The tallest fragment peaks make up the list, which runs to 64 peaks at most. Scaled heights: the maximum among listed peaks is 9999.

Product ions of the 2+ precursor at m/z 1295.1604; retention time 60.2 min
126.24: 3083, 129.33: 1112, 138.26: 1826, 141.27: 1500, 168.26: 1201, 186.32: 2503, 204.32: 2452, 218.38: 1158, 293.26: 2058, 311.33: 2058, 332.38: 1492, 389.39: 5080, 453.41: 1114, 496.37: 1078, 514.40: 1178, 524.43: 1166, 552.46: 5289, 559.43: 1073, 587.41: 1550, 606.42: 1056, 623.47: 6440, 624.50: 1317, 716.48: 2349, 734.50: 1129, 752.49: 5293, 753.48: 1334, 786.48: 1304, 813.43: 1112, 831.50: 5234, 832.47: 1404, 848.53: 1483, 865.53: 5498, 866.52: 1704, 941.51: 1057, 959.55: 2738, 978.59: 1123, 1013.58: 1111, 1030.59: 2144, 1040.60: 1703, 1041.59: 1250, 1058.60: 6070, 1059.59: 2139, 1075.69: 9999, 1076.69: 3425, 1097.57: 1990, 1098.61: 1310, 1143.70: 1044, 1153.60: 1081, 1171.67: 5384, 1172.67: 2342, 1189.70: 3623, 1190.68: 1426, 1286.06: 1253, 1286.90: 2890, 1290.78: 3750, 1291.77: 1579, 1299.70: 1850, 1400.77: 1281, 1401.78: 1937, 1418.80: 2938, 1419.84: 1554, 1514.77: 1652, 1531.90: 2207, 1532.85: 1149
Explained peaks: y2 218.38, y3 332.38, y4 389.39, y5 552.46, y6 623.47, y7 752.49, y8 865.53, y9 978.59, y10 1075.69, y11 1189.70, y12 1290.78, y13 1418.80, y14 1531.90, b1 186.32, b6 587.41, b7 716.48, b8 831.50, b9 959.55, b10 1058.60, b11 1171.67, b12 1299.70, b13 1400.77, b14 1514.77, y6-NH3 606.42, y7-H2O 734.50, y8-NH3 848.53, y13-NH3 1401.78, b8-H2O 813.43, b9-H2O 941.51, b10-H2O 1040.60, b11-H2O 1153.60, a6 559.43, a10 1030.59, a11 1143.70, y6 13C 624.50, y7 13C 753.48, b8 13C 832.47, y8 13C 866.52, b10 13C 1059.59, y10 13C 1076.69, y11 13C 1190.68, y12 13C 1291.77, y13 13C 1419.84, y14 13C 1532.85
Rank 1: (cam)-KSGGSLEDQVIQTNPILEAYGNAK
Estimated confidence: 80%
Precursor neutral mass: 2588.306 Da

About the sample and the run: The sample is from Exaiptasia diaphana. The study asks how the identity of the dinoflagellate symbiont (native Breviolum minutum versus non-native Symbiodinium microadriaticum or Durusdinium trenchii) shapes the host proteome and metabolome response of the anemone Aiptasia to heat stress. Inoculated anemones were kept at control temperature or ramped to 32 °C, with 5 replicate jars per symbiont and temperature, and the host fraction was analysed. The sample: material: host tissue fraction (symbionts removed). The sample was digested using trypsin. How were the spectra acquired? On Orbitrap Fusion Lumos, using HCD. Expect fragment mass errors of up to 0.5 m/z.